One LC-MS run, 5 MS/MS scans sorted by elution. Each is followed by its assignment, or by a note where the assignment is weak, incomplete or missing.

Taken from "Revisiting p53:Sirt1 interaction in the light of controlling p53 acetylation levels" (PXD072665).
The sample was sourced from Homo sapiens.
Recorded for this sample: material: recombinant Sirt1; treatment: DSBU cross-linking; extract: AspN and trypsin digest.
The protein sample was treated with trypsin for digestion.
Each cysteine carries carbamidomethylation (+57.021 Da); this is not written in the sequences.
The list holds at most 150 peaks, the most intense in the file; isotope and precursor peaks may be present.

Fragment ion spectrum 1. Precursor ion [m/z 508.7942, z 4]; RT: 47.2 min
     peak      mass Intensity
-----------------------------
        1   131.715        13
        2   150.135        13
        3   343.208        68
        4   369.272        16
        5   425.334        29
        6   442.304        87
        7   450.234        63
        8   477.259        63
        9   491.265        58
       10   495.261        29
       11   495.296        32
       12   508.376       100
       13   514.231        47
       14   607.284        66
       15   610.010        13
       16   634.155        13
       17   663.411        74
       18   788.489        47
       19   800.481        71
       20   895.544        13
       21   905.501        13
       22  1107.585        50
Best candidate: QRPTRPPRQDKPPRFR (0.60)
Fragment annotation: 495.296 -> b8++, 800.481 -> y6+

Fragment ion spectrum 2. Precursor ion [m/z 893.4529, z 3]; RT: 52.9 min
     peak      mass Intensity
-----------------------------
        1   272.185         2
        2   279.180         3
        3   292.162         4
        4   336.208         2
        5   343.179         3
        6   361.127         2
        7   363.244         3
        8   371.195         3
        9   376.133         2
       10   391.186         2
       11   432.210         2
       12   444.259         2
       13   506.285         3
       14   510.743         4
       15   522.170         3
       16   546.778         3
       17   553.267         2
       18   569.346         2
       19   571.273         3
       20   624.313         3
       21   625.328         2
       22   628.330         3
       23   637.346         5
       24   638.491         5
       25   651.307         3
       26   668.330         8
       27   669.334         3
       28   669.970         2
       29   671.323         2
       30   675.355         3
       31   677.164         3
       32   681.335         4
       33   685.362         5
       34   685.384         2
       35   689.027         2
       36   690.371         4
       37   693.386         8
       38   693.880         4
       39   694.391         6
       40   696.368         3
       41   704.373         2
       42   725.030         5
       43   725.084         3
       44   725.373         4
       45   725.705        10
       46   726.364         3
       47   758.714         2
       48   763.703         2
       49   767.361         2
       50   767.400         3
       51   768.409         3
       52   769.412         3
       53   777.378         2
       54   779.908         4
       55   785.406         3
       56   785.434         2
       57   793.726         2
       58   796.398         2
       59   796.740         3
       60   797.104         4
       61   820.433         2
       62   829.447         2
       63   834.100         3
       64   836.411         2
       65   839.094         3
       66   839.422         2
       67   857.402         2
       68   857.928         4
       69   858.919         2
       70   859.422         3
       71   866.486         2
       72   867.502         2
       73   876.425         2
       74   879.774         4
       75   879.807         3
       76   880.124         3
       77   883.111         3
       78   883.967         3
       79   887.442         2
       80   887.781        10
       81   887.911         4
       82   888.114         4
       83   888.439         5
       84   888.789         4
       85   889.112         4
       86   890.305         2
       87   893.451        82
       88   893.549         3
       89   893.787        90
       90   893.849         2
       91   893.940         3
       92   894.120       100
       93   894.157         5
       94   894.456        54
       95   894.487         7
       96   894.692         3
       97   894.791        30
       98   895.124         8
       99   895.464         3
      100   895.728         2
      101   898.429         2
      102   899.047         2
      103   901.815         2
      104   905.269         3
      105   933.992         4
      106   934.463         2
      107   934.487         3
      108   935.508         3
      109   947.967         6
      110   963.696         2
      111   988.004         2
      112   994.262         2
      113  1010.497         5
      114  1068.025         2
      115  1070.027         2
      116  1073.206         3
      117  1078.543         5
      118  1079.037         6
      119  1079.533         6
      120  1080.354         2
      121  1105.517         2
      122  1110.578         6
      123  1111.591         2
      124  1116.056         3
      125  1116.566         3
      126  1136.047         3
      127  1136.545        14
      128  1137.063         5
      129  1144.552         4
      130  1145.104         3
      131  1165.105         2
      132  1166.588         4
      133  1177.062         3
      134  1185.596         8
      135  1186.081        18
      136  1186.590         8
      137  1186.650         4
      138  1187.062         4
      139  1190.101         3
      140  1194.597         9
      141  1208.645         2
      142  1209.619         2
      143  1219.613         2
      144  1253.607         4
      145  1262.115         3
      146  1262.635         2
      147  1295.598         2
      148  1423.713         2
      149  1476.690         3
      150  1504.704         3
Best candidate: YKVDCEAVRGDIFNQVVPRCPR (0.90)
Theoretical neutral mass: 2677.3217 Da
Backbone bonds with an ion: 9 of 21
Protein: NAD-dependent protein deacetylase sirtuin-1 (SIRT1, Q96EB6)
Stretches of unproven order: Y1-K2, D4-D11, I12-F13, P18-R19, C20-R22
Fragment annotation: 292.162 -> b2+, 343.179 -> y5++, 363.244 -> a3+, 432.210 -> y3+, 506.285 -> y8++, 571.273 -> y4-NH3+, 628.330 -> y10-NH3++, 668.330 -> y5-NH3+, 669.334 -> y5-NH3+ isotope, 685.362 -> y5+, 693.386 -> y11++, 767.400 -> y6-NH3+, 777.378 -> b13++, 796.398 -> y20+++, 866.486 -> y7-NH3+, 887.442 -> parent-H2O+++, 887.781 -> parent-NH3+++, 888.114 -> parent-NH3+++ isotope, 893.451 -> parent+++, 893.787 -> parent+++ isotope, 894.120 -> parent+++ 2nd isotope, 894.456 -> parent+++ 3rd isotope, 898.429 -> b15++, 933.992 -> y16-NH3++, 934.487 -> y16-NH3++ isotope, 947.967 -> b16++, 1078.543 -> y18-NH3++, 1079.037 -> y18-NH3++ isotope, 1079.533 -> y18-NH3++ 2nd isotope, 1136.047 -> y19-NH3++, 1144.552 -> y19++, 1185.596 -> y20-NH3++

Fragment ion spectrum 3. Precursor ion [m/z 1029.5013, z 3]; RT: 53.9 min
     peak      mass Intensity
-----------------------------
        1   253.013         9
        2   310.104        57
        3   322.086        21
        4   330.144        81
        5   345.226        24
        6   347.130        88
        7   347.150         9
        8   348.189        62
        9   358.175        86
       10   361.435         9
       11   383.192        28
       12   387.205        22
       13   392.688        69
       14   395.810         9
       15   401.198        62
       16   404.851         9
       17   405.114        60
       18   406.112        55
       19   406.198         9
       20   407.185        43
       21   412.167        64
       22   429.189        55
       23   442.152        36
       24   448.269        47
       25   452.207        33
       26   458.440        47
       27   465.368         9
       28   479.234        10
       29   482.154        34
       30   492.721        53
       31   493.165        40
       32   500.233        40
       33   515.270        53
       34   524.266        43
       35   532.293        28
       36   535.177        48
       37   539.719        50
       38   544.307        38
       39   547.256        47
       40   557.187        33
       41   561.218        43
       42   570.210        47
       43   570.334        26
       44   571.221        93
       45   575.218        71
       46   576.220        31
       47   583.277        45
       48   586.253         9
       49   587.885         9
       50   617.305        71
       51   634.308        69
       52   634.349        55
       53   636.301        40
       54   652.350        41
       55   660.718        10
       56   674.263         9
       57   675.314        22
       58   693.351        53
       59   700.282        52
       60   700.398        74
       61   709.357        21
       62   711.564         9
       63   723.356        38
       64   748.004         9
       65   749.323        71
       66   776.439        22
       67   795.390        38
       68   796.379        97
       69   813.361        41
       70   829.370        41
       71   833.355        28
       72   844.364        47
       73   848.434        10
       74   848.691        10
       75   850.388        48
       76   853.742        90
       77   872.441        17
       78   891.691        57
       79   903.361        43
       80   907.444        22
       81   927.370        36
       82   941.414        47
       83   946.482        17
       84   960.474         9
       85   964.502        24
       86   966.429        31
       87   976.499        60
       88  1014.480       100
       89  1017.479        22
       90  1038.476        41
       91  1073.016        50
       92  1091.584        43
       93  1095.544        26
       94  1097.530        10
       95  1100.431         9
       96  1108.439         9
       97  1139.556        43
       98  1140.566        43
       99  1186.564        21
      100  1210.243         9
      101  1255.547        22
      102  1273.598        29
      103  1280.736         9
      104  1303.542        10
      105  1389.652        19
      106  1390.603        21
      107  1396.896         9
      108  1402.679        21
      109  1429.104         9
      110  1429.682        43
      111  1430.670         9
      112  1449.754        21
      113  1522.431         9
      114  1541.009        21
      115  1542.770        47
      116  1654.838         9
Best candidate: IIQCHGSFATASCLICKYKVDCEAVR (0.90)
Theoretical neutral mass: 3085.4606 Da
Backbone bonds with an ion: 11 of 25
Protein: NAD-dependent protein deacetylase sirtuin-1 (SIRT1, Q96EB6)
Stretches of unproven order: I1-C4, H5-G6, F8-A9, T10-A11, C13-K17, K19-V20, C22-E23, A24-R26
Fragment annotation: 345.226 -> y3+, 515.270 -> b4+, 634.308 -> y5+, 709.357 -> b6+, 749.323 -> y6+, 796.379 -> b7+, 907.444 -> y14++, 976.499 -> y8+, 1014.480 -> b9+, 1097.530 -> b10-H2O+, 1139.556 -> y9+, 1140.566 -> y9+ isotope, 1186.564 -> b11+, 1273.598 -> b12+

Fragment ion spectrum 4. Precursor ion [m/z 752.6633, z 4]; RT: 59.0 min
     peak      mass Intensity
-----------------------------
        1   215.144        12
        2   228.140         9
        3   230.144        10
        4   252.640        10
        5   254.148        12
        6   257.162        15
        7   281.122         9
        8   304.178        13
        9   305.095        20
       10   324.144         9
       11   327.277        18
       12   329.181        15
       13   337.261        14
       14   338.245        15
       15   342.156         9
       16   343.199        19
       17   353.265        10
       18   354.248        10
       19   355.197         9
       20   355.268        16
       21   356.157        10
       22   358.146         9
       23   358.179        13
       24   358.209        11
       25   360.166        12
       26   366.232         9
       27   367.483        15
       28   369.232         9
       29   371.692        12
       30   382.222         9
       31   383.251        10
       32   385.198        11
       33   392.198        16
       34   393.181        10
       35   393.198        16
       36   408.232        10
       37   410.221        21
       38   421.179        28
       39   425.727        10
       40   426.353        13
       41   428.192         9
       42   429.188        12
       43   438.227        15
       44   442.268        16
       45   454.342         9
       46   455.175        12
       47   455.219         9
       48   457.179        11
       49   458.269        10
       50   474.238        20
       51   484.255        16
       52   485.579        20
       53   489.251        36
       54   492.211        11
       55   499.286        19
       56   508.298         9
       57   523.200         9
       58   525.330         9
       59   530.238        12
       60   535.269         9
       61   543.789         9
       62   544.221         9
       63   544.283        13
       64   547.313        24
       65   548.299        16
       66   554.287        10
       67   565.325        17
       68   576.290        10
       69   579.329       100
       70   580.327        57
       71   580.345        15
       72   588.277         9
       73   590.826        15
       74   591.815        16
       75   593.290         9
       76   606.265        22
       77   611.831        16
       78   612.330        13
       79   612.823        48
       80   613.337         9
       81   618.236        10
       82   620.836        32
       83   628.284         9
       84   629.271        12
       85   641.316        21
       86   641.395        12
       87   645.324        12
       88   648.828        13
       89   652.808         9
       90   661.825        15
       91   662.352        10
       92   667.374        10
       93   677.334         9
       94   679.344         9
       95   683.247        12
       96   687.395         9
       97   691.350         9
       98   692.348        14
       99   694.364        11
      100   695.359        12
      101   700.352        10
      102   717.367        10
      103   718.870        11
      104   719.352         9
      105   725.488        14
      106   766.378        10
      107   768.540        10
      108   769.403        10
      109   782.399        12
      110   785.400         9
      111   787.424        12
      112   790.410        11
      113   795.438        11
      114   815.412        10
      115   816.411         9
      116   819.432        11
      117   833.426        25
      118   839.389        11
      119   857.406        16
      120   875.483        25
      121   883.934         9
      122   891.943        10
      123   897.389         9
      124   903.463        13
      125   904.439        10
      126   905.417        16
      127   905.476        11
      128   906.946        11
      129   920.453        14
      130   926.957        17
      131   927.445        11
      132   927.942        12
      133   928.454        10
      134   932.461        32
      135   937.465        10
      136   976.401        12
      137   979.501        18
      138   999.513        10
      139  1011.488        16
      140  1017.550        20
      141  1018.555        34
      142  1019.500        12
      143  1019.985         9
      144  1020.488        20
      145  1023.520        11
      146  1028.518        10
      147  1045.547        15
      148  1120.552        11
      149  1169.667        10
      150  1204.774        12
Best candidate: KIIVLTGAGVSVSCGIPDFRSRDGIYAR (0.60)
Fragment annotation: 305.095 -> SCG internal, 327.277 -> a3+, 337.261 -> b3-H2O+, 338.245 -> b3-NH3+, 343.199 -> LTGA internal, 354.248 -> b7-H2O++, 355.268 -> b3+, 392.198 -> y3-NH3+, 425.727 -> y7++, 454.342 -> b4+, 547.313 -> FRSR internal, 579.329 -> y5+, 580.327 -> y5+ isotope, 611.831 -> y10-H2O++, 612.330 -> y10-H2O++ isotope, 620.836 -> y10++, 677.334 -> y6-NH3+, 694.364 -> y6+, 725.488 -> b7+, 833.426 -> y7-NH3+, 875.483 -> b18-H2O++, 891.943 -> y15++, 920.453 -> y8-NH3+, 926.957 -> y16-NH3++, 1019.500 -> y18-H2O++, 1019.985 -> y18-NH3++, 1020.488 -> y18-NH3++ isotope, 1028.518 -> y18++

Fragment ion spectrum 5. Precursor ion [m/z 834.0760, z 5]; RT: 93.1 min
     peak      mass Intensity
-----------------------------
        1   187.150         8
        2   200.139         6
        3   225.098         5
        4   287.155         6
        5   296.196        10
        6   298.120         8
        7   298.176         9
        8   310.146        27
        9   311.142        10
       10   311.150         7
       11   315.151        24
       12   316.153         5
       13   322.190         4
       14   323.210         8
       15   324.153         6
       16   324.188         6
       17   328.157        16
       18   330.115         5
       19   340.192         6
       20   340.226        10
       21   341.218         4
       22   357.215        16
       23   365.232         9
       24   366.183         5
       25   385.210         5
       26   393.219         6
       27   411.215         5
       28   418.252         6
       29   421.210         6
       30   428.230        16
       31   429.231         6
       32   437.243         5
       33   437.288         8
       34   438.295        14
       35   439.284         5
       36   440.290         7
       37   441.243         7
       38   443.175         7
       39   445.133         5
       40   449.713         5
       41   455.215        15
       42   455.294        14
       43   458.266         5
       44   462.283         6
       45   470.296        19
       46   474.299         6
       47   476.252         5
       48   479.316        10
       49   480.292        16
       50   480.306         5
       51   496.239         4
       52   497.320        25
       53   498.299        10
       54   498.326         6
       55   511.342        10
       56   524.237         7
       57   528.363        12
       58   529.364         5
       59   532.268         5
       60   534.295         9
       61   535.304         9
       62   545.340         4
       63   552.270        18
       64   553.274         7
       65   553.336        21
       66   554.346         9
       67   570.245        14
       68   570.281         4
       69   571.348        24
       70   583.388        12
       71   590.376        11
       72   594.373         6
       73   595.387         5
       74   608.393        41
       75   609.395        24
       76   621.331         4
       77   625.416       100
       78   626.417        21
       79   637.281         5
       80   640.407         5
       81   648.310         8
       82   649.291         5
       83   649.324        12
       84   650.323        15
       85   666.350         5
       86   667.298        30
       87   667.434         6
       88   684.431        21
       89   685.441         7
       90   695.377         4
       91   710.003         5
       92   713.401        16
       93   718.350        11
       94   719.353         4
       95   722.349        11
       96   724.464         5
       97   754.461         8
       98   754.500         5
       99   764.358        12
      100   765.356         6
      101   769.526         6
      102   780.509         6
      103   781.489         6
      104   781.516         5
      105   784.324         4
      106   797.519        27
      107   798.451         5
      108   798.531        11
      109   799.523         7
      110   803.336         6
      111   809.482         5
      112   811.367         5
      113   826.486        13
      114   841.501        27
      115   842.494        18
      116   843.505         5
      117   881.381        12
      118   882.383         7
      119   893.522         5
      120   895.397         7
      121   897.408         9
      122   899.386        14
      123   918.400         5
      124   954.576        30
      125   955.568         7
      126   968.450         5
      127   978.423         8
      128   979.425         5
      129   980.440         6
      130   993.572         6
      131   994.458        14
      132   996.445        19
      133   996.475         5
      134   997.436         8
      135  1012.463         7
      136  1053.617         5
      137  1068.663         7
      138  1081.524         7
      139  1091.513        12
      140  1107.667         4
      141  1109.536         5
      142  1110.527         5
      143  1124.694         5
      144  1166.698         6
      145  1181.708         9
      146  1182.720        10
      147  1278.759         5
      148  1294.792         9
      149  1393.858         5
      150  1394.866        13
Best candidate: TILKDLLPETIPPPELDDMTLWQIVINILSEPPKRK (0.90)
Theoretical neutral mass: 4165.3112 Da
Backbone bonds with an ion: 11 of 35
Protein: NAD-dependent protein deacetylase sirtuin-1 (SIRT1, Q96EB6)
Stretches of unproven order: T1-D5, P8-I24, N27-I28, P33-K36
Fragment annotation: 323.210 -> PPK internal, 341.218 -> QIV internal, 357.215 -> LKD internal, 421.210 -> PPPE internal, 428.230 -> LWQ internal, 429.231 -> LWQ internal isotope, 437.243 -> PPEL internal, 440.290 -> IVIN internal, 455.215 -> PELD internal, 470.296 -> ILKD internal, 511.342 -> y4-NH3+, 528.363 -> y4+, 529.364 -> y4+ isotope, 534.295 -> PPPEL internal, 552.270 -> PPELD internal, 553.274 -> PPELD internal isotope, 553.336 -> b5-H2O+, 570.245 -> PELDD internal, 571.348 -> b5+, 608.393 -> y5-NH3+, 609.395 -> y5-NH3+ isotope, 625.416 -> y5+, 626.417 -> y5+ isotope, 649.324 -> PPPELD internal, 667.298 -> PPELDD internal, 684.431 -> b6+, 754.461 -> y6+, 769.526 -> a7+, 797.519 -> b7+, 809.482 -> y14-NH3++, 841.501 -> y7+, 954.576 -> y8+, 1181.708 -> y10+, 1182.720 -> y10+ isotope, 1294.792 -> y11+, 1393.858 -> y12+